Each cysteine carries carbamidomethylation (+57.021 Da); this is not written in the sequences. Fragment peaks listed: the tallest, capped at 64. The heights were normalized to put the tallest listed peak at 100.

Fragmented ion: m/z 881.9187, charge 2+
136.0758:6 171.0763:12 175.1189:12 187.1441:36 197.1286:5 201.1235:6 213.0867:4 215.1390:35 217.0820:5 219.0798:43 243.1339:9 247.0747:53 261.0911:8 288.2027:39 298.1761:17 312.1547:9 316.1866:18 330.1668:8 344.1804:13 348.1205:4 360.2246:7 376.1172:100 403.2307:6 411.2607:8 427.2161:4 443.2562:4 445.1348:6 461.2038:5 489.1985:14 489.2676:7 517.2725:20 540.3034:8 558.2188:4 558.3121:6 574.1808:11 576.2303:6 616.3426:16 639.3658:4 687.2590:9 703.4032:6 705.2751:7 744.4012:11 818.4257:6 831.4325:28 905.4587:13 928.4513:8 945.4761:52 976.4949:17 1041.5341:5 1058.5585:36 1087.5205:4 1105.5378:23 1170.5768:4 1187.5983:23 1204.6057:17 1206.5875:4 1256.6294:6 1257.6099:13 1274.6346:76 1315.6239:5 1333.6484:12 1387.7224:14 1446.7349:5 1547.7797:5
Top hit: DMEISELNSQVNDLR
Certainty: 0.99
Mods: none | Elemental formula: C71H119N21O29S | Calculated monoisotopic mass: 1761.8203 Da | Intensity explained: 67% | Bond coverage: 13 of 14 | Protein: Troponin I (PSYICH_LOCUS2233, A0A9P0G8B0) | Protein's organism: Psylliodes chrysocephalus | Neutral mass: 1761.823 Da
Fragment matches:
y1: 175.1189
int. IS: 201.1235
int. SE: 217.0820
a2: 219.0798
int. EI: 243.1339
b2: 247.0747
int. ME: 261.0911
y2: 288.2027
int. EIS-H2O: 312.1547
int. EIS: 330.1668
a3: 348.1205
b3: 376.1172
y3: 403.2307
a4: 461.2038
b4: 489.1985
y4: 517.2725
b5-H2O: 558.2188
b5: 576.2303
y5: 616.3426
b6-H2O: 687.2590
b6: 705.2751
y6: 744.4012
y7: 831.4325
y8-NH3: 928.4513
y8: 945.4761
y9-NH3: 1041.5341
y9: 1058.5585
y10-NH3: 1170.5768
y10: 1187.5983
y11-H2O: 1256.6294
y11-NH3: 1257.6099
y11: 1274.6346
y12: 1387.7224
Further peaks fit a co-eluting peptide: TITLEVEASDTIENVK [z=2] - b2 215.1390, b3 316.1866, y3 360.2246, y4 489.2676, b5 558.3121, y6 703.4032, y7 818.4257, y8 905.4587, y9 976.4949, y10 1105.5378, y11 1204.6057, y12 1333.6484, y13 1446.7349, y14 1547.7797

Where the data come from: The sample was prepared from Psylliodes chrysocephalus. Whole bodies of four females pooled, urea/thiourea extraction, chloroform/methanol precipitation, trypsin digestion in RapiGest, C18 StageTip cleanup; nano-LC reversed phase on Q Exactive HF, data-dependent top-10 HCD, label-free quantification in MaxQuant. Recorded for this sample: material: whole body, adult females (pool of 4). Proteins were proteolysed with trypsin. Method used for fragmentation: HCD.